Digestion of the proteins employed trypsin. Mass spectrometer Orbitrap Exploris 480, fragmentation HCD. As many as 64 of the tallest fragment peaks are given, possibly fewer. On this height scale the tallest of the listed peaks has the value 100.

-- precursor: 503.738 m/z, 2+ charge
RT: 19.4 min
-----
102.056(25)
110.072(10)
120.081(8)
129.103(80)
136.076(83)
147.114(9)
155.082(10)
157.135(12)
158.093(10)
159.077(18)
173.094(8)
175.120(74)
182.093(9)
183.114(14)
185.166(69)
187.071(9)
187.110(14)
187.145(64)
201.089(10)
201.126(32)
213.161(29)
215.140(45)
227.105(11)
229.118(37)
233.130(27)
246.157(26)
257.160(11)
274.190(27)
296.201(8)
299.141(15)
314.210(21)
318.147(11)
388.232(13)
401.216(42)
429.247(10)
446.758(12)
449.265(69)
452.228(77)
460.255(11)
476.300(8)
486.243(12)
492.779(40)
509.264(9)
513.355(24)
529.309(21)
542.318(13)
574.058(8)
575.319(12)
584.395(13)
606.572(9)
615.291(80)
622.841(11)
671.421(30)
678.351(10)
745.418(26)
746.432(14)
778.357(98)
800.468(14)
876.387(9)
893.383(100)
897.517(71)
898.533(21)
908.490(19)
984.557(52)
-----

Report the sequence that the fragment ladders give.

Given a precursor m/z of 503.738 and a charge of 2+, the neutral mass equals 1005.461 Da.

y series, read from the C-terminus, starting from water plus a proton (19.018):
y1 175.120: +156.102 = R
y? 452.228: +277.108 = a gap that may be N + Y (this step gives no order)
y? 615.291: +163.063 = Y
y? 778.357: +163.066 = Y
y? 893.383: +115.026 = D
Mass difference, last y ion to MH+: 113.09 = L/I

What the steps support is LDYY[277.108 Da]R; they leave the rest open. I and L are not distinguished.

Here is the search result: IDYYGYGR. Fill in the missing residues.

277.108: GYG, 277.106 by calculation
Peptide mass: 1005.456 Da (calculated).

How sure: 99%
Fragment annotation:
m/z 136.076: imm Y
m/z 158.093: y1-NH3
m/z 175.120: y1
m/z 201.126: a2
m/z 229.118: b2
m/z 452.228: y4
m/z 615.291: y5
m/z 778.357: y6
m/z 893.383: y7
Likely also present: IVTIVSPESAPIKR (3+, m/z 503.97): b2 213.161, b3 314.210, y4 513.355, y5 584.395, y6 671.421, y7 800.468, y8 897.517, y9 984.557